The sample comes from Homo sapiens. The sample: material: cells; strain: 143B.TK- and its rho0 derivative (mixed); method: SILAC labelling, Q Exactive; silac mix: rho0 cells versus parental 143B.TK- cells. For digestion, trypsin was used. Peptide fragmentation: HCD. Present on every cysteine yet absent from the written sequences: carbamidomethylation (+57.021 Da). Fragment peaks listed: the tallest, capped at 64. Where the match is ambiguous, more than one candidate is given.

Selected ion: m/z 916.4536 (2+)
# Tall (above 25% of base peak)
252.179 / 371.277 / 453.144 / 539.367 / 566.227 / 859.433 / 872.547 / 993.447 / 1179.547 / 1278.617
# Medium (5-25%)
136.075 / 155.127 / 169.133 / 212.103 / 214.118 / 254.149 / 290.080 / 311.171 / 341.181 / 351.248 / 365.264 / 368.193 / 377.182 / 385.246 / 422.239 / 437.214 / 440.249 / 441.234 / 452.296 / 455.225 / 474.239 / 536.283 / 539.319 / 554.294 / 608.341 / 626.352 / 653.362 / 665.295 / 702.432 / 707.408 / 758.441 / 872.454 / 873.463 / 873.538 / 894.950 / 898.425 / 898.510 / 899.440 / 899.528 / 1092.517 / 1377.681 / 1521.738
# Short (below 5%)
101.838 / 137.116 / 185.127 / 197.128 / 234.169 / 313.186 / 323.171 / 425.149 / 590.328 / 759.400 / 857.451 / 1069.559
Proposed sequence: (+43.01)-APVGSVVSVPSQSSASSDK - 0.99
Modified residues: carbamylation on the N-terminus
Bond coverage: 9 of 18
Species: Homo sapiens
Observed mass: 1830.893 Da
Order taken from the database: P10-K19
Assigned peaks: 212.103 b2; 254.149 int(PVG); 311.171 b3; 341.181 int(PVGS); 368.193 b4; 385.246 int(VVSV); 437.214 b5-H2O; 440.249 int(PVGSV); 455.225 b5; 536.283 b6-H2O; 539.319 int(PVGSVV); 554.294 b6; 653.362 b7; 859.433 y18(2+); 993.447 y10; 1092.517 y11; 1179.547 y12; 1278.617 y13; 1377.681 y14; 1521.738 y16